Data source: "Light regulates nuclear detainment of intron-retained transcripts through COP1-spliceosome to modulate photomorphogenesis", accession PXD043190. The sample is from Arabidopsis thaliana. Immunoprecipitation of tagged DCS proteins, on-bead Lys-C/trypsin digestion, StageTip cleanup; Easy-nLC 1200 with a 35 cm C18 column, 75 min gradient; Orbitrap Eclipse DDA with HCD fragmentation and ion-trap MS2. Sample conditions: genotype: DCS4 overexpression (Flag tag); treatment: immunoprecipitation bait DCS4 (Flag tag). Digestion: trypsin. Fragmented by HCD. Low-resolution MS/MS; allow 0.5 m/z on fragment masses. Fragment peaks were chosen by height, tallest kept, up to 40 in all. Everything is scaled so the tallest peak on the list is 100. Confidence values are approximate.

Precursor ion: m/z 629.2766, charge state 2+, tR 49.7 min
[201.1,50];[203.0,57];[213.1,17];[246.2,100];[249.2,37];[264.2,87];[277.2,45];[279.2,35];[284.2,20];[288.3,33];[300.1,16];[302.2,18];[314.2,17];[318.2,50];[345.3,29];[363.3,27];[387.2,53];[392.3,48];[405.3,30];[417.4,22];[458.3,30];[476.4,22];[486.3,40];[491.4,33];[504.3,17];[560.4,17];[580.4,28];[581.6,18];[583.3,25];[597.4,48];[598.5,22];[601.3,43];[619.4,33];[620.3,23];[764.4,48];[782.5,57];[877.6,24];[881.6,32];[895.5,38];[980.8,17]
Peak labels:
b2	203.0
y3	264.2
b3-18	300.1
b3	318.2
y4-18	345.3
y4	363.3
b4-18	387.2
b4	405.3
y5	476.4
b5-18	486.3
b5	504.3
b6-18	601.3
b6	619.4
b7	782.5
b8	895.5
Call: SDDSVDYIVTGS (prob. 0.99)
Elemental formula: C52H80N12O24 | Intensity explained: 43% | Bonds covered: 8 of 11 | Precursor neutral mass: 1256.539 Da | Termini: one end was not made by the enzyme | Residues the ladder does not order: S1-D2, T10-S12